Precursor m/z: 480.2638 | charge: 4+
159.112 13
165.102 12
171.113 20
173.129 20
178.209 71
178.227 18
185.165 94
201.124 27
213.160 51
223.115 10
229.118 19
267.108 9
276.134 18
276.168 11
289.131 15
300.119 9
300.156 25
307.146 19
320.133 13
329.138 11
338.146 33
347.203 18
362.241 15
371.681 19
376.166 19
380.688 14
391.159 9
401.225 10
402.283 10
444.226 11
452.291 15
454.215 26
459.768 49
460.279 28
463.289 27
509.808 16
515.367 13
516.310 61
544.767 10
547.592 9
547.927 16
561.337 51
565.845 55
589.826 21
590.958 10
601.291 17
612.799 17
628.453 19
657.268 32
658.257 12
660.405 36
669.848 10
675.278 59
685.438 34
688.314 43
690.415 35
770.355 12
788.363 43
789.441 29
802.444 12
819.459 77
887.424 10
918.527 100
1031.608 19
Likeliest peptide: C[Carbamidomethyl]KSPN[Deamidated]SIVIVENLTSKK
Chance of being right: 0.95
PTMs: carbamidomethylation on C1 and deamidation on N5
Chemical formula: C82H144N22O28S
Precursor mass error: +1.0 ppm
Share of listed intensity explained: 55%
Neutral mass: 1917.026 Da
Order not fixed by the main ion series: C1-K2, P4-S6, N12-L13, S15-K17
What each peak is:
159.112 13 ?
165.102 12 ?
171.113 20 ?
173.129 20 internal-SI-CO
178.209 71 ?
178.227 18 ?
185.165 94 internal-IV-CO
201.124 27 internal-SI
213.160 51 internal-IV
223.115 10 ?
229.118 19 internal-VE
267.108 9 ?
276.134 18 ?
276.168 11 ?
289.131 15 b2
300.119 9 internal-SPN[Deamidated]
300.156 25 ?
307.146 19 ?
320.133 13 ?
329.138 11 b6-H2O²⁺
338.146 33 b6²⁺
347.203 18 ?
362.241 15 y3
371.681 19 ?
376.166 19 b3
380.688 14 ?
391.159 9 ?
401.225 10 y7-H2O²⁺
402.283 10 ?
444.226 11 ?
452.291 15 ?
454.215 26 ?
459.768 49 y8²⁺
460.279 28 ?
463.289 27 y4
509.808 16 ?
515.367 13 ?
516.310 61 y9²⁺
544.767 10 ?
547.592 9 ?
547.927 16 ?
561.337 51 ?
565.845 55 y10²⁺
589.826 21 ?
590.958 10 ?
601.291 17 ?
612.799 17 ?
628.453 19 ?
657.268 32 b6-H2O
658.257 12 b6-NH3
660.405 36 ?
669.848 10 ?
675.278 59 b6
685.438 34 ?
688.314 43 ?
690.415 35 y6
770.355 12 b7-H2O
788.363 43 b7
789.441 29 ?
802.444 12 ?
819.459 77 y7
887.424 10 b8
918.527 100 y8
1031.608 19 y9

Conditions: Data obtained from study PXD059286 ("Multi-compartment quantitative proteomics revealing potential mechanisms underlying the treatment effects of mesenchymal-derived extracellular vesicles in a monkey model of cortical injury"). The sample analysed here came from Macaca mulatta. Experimental condition: material: depleted plasma; health: cortical injury of primary motor cortex; time: 14 days after injury (before second infusion). The proteins had been digested by trypsin. MS/MS on Orbitrap Fusion Lumos, fragmentation by HCD.